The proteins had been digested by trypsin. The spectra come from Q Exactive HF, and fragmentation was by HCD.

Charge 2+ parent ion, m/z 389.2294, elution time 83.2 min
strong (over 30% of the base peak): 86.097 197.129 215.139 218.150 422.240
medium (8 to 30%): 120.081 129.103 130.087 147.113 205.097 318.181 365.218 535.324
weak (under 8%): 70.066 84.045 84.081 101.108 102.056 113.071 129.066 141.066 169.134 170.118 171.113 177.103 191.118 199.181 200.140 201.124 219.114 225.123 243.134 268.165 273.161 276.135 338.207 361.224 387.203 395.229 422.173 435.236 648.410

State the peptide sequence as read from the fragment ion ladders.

The 2+ precursor at m/z 389.2294 corresponds to a neutral mass of 776.444 Da.

The y-ion series, read from the C-terminus, with a start of 19.018 (water plus a proton):
y1 147.113: +128.095 = K
y2 218.150: +71.037 = A
y3 365.218: +147.068 = F
y4 422.240: +57.022 = G
y5 535.324: +113.084 = L/I
y6 648.410: +113.086 = L/I
End of the y ladder to MH+: 129.04 = E

Result: ELLGFAK, 776.443 Da (calculated). Telling L from I takes more than these masses.

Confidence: confident
Matched peaks: E-H2O immonium 84.045, K-NH3 immonium 84.081, L/I immonium 86.097, K immonium 101.108, a1 102.056, F immonium 120.081, y1-H2O 129.103, y1-NH3 130.087, y1 147.113, internal LG 171.113, internal GF-CO 177.103, internal FA-CO 191.118, y2-H2O 200.140, y2-NH3 201.124, internal GF 205.097, a2 215.139, y2 218.150, internal FA 219.114, b2-H2O 225.123, b2 243.134, y5++ 268.165, internal GFA 276.135, internal LGF 318.181, b3-H2O 338.207, y3 365.218, b4-H2O 395.229, y4 422.240, y5 535.324, y6 648.410